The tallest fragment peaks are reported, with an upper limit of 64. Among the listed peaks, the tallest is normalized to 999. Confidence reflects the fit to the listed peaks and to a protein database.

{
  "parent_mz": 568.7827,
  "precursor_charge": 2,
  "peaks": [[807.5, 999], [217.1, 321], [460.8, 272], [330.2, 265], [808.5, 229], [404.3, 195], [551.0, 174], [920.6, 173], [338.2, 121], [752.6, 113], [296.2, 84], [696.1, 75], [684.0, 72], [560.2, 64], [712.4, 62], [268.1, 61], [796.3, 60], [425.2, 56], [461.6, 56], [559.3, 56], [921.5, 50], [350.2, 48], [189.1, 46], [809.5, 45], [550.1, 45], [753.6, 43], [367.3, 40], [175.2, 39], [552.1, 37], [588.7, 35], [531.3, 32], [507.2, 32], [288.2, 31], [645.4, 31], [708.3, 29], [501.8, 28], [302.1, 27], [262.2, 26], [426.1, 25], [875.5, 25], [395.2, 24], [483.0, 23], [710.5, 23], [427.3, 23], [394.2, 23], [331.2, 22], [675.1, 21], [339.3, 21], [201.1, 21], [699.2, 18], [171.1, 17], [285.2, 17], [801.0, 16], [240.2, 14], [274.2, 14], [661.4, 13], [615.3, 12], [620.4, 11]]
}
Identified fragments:
175.2: y1+ +R
262.2: y2+ +S
425.2: y3+ +Y
710.5: y5+ +D[Carbamidomethyl]I
807.5: y6+ +P
404.3: y6++
920.6: y7+ +L
460.8: y7++
217.1: b2+ +SE
330.2: b3+ +L
712.4: b6+ +PD[Carbamidomethyl]I
875.5: b7+ +Y
189.1: a2+
808.5: y6+ isotope
921.5: y7+ isotope
Candidate: SELPD[Carbamidomethyl]IYSR
Assignment confidence: medium

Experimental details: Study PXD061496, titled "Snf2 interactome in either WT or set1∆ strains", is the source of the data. The sample under study is from Saccharomyces cerevisiae. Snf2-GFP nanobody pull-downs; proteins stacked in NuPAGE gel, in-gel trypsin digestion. The sample: material: Snf2-GFP affinity purification; extract: GFP nanobody pull-down, in-gel trypsin digest. Cleaved with trypsin. Source instrument: Orbitrap Fusion. Fragment tolerance: 0.5 m/z.